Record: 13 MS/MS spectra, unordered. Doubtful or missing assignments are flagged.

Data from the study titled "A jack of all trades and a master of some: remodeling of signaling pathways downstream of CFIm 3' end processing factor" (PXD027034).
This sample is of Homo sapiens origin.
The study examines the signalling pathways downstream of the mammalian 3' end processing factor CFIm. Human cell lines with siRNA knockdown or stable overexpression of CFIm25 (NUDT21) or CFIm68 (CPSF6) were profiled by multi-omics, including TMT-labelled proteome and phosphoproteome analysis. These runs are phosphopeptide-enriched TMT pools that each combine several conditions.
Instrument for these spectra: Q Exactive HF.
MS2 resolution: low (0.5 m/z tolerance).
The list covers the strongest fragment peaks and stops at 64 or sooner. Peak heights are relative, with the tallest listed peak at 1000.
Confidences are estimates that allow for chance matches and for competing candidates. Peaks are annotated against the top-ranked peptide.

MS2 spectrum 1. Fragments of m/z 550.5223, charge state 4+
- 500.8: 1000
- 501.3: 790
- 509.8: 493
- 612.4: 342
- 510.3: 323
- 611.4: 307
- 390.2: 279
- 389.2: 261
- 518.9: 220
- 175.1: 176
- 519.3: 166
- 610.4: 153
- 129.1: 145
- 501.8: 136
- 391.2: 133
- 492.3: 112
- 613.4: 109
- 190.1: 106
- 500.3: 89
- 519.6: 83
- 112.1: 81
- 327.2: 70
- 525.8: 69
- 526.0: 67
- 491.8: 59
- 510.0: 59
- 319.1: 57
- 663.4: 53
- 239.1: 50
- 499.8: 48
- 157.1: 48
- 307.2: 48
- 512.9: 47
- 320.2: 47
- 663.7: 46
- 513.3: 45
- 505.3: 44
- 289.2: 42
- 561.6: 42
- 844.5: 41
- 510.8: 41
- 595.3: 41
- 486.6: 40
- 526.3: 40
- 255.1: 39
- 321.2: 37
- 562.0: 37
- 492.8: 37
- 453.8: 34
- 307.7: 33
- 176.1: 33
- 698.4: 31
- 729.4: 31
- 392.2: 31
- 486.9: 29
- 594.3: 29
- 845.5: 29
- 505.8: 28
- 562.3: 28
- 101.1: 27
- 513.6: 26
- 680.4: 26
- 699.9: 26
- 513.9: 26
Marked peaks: no ion series assigned
Peptide call: not identified

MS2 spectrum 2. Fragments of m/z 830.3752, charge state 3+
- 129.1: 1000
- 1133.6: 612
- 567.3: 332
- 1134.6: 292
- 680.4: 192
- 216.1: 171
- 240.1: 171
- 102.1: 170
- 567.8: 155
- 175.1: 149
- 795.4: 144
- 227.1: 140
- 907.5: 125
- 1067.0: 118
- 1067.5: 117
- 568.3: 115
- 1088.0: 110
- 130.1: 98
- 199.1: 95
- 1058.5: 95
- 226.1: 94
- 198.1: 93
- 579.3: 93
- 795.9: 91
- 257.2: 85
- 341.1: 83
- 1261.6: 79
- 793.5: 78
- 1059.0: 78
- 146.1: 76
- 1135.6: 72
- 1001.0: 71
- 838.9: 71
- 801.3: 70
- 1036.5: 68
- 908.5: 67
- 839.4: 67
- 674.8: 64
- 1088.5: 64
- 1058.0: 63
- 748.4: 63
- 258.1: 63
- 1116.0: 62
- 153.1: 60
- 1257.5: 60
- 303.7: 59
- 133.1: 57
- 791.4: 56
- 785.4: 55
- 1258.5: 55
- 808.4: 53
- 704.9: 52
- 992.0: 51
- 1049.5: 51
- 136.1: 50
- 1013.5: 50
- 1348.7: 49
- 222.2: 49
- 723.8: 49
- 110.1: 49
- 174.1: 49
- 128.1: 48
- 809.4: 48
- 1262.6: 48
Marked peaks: no ion series assigned
Peptide call: unidentified

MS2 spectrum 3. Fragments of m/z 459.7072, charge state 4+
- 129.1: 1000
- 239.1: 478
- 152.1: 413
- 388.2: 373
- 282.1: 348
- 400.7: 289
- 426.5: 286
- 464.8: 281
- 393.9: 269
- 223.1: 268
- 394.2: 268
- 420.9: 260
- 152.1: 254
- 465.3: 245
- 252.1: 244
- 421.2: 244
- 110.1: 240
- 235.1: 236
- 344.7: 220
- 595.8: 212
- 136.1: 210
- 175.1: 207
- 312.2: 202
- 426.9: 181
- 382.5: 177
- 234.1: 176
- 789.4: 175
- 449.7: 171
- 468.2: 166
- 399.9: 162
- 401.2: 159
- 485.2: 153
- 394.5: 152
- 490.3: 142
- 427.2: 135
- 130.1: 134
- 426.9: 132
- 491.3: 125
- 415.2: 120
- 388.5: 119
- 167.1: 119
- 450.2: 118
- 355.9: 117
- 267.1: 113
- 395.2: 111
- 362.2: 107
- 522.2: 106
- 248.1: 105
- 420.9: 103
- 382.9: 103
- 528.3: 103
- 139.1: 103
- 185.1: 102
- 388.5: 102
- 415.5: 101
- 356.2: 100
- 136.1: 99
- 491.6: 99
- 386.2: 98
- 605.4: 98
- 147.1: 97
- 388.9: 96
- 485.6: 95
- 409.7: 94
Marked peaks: no ion series assigned
Peptide call: no confident match

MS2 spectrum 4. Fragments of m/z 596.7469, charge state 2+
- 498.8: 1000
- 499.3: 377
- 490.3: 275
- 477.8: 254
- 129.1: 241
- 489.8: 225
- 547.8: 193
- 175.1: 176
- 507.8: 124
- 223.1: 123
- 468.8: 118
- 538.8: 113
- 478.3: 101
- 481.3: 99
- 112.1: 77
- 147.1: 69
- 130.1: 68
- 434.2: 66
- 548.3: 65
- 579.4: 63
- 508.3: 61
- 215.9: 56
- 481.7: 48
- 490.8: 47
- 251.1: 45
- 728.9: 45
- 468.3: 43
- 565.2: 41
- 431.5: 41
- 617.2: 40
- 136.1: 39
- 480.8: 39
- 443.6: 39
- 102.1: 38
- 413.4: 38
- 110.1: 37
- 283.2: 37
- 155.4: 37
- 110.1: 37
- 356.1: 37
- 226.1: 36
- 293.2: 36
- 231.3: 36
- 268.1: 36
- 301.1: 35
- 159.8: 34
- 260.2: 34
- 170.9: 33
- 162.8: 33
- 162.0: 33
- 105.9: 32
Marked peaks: no ion series assigned
Peptide call: unknown

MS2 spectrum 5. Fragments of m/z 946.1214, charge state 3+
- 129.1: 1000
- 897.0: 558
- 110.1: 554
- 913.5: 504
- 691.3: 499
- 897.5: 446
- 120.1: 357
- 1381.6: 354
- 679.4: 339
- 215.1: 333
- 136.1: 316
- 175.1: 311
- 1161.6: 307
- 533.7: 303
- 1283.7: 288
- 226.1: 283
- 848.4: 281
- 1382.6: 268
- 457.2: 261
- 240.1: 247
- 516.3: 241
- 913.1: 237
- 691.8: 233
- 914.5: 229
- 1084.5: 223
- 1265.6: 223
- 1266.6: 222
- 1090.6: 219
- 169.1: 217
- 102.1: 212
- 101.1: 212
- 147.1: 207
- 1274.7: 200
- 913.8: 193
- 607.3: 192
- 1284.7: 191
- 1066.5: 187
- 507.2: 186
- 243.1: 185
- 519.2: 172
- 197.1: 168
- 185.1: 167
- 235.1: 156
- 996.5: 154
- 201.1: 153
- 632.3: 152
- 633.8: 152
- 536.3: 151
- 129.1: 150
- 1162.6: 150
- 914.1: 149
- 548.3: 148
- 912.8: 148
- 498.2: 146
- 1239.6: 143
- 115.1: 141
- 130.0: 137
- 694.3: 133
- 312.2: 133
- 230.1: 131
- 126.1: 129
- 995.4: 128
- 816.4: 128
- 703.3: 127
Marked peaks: no ion series assigned
Peptide call: unassigned

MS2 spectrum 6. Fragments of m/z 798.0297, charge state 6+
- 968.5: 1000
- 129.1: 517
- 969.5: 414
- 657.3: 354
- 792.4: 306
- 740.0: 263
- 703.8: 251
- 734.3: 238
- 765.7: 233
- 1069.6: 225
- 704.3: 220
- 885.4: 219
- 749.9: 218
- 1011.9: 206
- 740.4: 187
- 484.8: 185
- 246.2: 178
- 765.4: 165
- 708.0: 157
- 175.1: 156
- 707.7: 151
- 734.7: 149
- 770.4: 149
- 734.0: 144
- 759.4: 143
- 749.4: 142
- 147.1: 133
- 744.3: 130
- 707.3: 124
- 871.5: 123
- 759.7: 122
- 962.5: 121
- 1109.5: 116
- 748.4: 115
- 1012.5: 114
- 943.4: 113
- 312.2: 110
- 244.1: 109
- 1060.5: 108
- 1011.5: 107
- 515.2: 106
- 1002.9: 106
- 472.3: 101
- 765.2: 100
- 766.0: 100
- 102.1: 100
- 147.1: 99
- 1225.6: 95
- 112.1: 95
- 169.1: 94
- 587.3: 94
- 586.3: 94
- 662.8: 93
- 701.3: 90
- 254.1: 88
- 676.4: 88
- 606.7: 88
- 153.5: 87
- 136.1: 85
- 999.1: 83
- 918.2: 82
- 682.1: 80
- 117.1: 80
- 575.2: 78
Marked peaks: no ion series assigned
Peptide call: no reliable match

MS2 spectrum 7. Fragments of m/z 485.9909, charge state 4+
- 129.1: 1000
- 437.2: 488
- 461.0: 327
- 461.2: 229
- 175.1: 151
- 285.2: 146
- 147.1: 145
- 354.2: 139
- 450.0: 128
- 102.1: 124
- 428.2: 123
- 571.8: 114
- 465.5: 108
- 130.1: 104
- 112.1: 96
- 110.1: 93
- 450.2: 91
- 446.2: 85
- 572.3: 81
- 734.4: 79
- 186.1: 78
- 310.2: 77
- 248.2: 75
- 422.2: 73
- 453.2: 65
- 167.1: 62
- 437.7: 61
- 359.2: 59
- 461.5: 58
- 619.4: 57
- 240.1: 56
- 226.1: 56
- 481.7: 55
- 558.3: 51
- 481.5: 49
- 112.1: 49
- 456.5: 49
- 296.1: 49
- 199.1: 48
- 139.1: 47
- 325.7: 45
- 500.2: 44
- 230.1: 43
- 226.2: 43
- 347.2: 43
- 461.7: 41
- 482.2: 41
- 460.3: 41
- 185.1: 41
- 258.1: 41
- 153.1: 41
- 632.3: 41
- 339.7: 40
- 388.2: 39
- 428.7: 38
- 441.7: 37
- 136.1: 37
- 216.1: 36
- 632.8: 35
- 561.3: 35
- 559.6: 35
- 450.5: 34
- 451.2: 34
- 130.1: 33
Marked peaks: no ion series assigned
Peptide call: no confident match

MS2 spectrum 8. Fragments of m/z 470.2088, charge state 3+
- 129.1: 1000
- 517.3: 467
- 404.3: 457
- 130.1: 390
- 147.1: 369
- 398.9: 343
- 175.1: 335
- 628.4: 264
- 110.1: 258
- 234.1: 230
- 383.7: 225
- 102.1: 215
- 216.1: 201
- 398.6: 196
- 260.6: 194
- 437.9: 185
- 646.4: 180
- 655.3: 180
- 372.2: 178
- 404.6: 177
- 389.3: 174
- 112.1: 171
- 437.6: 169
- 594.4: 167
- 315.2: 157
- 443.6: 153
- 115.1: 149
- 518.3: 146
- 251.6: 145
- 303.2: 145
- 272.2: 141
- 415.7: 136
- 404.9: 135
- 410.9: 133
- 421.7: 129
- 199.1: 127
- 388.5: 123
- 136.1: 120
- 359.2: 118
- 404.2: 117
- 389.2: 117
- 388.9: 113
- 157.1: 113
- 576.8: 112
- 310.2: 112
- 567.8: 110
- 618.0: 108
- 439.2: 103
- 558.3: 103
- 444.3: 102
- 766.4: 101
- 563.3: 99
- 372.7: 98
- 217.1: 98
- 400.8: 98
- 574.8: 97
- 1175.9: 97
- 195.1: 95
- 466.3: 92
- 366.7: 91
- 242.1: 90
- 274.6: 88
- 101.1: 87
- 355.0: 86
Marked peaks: no ion series assigned
Peptide call: no reliable match

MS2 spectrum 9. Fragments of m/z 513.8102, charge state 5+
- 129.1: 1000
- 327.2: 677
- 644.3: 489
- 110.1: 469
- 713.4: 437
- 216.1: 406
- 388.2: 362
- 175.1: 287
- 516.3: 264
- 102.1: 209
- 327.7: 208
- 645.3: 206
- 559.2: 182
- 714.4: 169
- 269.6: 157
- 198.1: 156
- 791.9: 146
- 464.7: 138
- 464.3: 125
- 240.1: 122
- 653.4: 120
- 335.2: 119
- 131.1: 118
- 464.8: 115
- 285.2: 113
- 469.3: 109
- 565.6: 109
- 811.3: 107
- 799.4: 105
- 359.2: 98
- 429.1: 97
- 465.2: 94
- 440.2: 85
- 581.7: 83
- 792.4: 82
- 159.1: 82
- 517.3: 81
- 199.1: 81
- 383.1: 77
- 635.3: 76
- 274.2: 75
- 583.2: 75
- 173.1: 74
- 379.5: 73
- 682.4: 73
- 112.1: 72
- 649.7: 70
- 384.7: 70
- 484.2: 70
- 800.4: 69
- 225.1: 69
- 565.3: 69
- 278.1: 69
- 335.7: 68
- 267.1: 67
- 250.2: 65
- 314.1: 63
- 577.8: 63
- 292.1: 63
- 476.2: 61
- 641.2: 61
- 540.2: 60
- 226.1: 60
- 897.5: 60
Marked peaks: no ion series assigned
Peptide call: no confident match

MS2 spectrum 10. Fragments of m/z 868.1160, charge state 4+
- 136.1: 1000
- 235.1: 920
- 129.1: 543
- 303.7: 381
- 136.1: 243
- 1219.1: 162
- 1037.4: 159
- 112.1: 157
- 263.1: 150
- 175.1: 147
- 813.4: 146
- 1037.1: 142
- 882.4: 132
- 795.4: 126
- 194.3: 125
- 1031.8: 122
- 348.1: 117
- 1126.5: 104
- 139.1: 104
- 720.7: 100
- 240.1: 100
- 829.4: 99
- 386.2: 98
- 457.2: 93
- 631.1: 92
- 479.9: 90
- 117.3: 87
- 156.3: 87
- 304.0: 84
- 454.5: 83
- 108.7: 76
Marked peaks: no ion series assigned
Peptide call: no peptide assigned

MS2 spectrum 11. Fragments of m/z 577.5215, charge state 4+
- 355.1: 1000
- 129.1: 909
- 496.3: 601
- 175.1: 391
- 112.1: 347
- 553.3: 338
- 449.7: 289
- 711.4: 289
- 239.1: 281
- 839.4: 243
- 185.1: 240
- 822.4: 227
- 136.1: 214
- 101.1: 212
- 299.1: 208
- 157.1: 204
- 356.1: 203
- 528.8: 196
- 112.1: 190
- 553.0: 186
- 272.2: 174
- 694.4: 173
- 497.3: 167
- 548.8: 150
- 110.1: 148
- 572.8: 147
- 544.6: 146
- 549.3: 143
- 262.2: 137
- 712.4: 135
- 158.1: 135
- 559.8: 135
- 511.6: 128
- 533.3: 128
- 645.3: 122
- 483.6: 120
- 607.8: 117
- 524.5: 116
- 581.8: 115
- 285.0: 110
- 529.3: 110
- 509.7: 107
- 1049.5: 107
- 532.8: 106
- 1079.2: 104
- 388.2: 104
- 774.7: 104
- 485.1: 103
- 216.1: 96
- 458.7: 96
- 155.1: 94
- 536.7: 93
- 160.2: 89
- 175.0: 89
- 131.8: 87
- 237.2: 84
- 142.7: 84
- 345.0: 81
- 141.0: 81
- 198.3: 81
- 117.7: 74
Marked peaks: no ion series assigned
Peptide call: unidentified

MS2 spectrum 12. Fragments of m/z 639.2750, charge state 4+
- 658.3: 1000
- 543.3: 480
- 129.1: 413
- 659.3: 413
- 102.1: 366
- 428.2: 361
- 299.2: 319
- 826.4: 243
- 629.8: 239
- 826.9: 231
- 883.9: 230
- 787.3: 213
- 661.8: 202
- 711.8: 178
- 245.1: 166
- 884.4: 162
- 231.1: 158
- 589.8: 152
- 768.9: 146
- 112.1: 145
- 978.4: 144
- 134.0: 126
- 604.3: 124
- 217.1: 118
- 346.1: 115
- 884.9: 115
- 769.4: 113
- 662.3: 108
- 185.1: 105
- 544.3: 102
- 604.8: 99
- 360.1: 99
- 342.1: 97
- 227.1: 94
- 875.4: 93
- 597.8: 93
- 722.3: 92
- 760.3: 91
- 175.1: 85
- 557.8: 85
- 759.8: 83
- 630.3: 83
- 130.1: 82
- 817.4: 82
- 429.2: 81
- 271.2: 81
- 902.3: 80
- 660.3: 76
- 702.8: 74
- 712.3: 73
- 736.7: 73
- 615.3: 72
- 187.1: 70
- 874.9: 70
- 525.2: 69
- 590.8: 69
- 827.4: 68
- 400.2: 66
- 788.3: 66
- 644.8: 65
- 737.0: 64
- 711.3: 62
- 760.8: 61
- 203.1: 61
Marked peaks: no ion series assigned
Peptide call: not identified

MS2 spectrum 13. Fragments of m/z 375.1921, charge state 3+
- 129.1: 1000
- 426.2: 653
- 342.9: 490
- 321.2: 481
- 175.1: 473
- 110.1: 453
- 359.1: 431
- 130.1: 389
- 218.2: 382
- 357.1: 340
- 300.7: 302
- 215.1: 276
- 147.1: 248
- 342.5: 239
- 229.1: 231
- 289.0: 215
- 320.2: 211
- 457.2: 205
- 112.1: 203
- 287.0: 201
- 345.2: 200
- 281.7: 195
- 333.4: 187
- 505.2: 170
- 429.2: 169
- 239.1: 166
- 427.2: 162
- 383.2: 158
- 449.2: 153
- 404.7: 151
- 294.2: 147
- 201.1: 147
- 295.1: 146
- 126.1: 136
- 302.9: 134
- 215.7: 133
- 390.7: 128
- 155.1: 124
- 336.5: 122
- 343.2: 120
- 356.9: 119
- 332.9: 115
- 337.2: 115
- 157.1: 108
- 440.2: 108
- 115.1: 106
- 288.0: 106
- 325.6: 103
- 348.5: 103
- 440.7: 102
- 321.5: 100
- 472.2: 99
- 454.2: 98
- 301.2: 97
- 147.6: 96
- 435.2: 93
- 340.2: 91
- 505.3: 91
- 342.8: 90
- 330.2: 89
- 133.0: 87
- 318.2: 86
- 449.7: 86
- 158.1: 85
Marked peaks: no ion series assigned
Peptide call: unknown